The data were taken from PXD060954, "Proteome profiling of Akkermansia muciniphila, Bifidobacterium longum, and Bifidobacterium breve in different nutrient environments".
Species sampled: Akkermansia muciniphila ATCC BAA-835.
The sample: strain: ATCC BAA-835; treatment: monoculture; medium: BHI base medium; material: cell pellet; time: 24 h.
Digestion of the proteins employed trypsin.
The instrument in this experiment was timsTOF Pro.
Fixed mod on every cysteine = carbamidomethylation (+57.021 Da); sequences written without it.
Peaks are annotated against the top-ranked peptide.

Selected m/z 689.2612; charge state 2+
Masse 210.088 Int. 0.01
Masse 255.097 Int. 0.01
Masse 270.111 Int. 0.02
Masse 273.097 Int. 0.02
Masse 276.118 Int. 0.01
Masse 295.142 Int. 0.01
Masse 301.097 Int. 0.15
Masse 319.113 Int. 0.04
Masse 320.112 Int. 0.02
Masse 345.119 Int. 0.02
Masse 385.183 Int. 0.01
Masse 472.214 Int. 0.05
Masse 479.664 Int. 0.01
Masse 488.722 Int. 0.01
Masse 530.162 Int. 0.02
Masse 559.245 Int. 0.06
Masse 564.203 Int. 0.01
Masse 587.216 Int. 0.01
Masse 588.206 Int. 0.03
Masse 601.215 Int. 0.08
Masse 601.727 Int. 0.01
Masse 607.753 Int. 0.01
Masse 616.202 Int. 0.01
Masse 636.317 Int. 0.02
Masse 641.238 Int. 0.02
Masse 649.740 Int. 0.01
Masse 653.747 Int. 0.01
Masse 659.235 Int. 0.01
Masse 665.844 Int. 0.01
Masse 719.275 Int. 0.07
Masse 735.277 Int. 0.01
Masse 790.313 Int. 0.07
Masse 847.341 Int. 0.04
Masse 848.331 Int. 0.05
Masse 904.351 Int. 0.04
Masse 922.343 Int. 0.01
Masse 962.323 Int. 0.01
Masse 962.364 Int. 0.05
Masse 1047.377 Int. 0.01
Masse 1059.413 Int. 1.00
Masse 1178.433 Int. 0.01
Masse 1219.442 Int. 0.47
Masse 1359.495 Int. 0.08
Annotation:
mz,ion
301.097,b3-H2O
345.119,int(SCP)
385.183,y4
472.214,y5
559.245,y6
588.206,b6
601.215,y12-H2O^2
641.238,b7-H2O
653.747,y13^2
719.275,y7
790.313,y8
847.341,y9
962.364,y10
1059.413,y11
1219.442,y12
Candidate: ASCPDGACSSSAAH
Match confidence: 99%
Elemental formula: C51H80N18O23S2
Calculated mass: 1376.5085 Da
Share of listed intensity explained: 81%
Backbone bonds with an ion: 10 of 13
Protein match: Rubrerythrin diiron-binding domain-containing protein (Amuc_2056, B2UP95)
Location: 110-123
Order taken from the database: S11-H14